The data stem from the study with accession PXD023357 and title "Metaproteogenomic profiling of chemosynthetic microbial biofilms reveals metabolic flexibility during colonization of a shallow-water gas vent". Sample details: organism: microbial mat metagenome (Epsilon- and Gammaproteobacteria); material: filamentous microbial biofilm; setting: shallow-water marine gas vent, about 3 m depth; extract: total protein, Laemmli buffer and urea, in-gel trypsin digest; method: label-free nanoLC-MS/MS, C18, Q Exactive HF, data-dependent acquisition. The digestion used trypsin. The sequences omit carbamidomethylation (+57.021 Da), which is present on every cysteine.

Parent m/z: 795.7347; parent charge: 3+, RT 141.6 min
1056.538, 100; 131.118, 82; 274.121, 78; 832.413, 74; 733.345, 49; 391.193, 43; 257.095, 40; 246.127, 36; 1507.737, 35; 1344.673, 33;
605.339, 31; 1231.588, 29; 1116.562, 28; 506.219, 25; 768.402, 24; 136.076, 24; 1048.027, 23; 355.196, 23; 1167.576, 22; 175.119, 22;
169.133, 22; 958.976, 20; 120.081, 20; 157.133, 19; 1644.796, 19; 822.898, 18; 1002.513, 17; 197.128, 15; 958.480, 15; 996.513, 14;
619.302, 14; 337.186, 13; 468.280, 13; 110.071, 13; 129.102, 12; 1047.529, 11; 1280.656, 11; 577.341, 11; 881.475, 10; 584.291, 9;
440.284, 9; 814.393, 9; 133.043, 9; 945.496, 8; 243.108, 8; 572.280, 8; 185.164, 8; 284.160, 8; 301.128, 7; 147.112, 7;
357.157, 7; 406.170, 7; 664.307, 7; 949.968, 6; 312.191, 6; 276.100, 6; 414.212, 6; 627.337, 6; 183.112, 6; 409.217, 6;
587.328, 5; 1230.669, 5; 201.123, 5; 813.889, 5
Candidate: ICPVSALHYLDNGIVNIDSER (secure, 99%)
Formula: C103H165N29O34S; Calculated monoisotopic mass: 2384.1794 Da; Cleavages seen: 15 of 20; Neutral mass: 2384.182 Da
Fragment annotation:
1056.538, 100 [y19^2]; 131.118, 82 [none]; 274.121, 78 [b2]; 832.413, 74 [y7]; 733.345, 49 [y6]; 391.193, 43 [y3]; 257.095, 40 [none]; 246.127, 36 [a2]; 1507.737, 35 [y13]; 1344.673, 33 [y12];
605.339, 31 [int(PVSALH)]; 1231.588, 29 [y11]; 1116.562, 28 [y10]; 506.219, 25 [y4]; 768.402, 24 [none]; 136.076, 24 [immonium Y]; 1048.027, 23 [y19-17^2]; 355.196, 23 [int(PVSA)]; 1167.576, 22 [none]; 175.119, 22 [y1];
169.133, 22 [int(PV-28)]; 958.976, 20 [y17^2 isotope]; 120.081, 20 [none]; 157.133, 19 [none]; 1644.796, 19 [y14]; 822.898, 18 [y14^2]; 1002.513, 17 [y9]; 197.128, 15 [int(PV)]; 958.480, 15 [y17^2]; 996.513, 14 [none];
619.302, 14 [y5]; 337.186, 13 [none]; 468.280, 13 [int(PVSAL)]; 110.071, 13 [immonium H]; 129.102, 12 [none]; 1047.529, 11 [y19-18^2]; 1280.656, 11 [none]; 577.341, 11 [none]; 881.475, 10 [none]; 584.291, 9 [none];
440.284, 9 [int(IVNI)]; 814.393, 9 [y14-18^2 isotope]; 133.043, 9 [immonium C(cam)]; 945.496, 8 [y8]; 243.108, 8 [none]; 572.280, 8 [none]; 185.164, 8 [none]; 284.160, 8 [int(PVS)]; 301.128, 7 [int(HY)]; 147.112, 7 [none];
357.157, 7 [int(CPV)]; 406.170, 7 [none]; 664.307, 7 [none]; 949.968, 6 [y17-17^2]; 312.191, 6 [none]; 276.100, 6 [none]; 414.212, 6 [int(LHY)]; 627.337, 6 [none]; 183.112, 6 [none]; 409.217, 6 [int(SALH)];
587.328, 5 [none]; 1230.669, 5 [none]; 201.123, 5 [none]; 813.889, 5 [y14-18^2]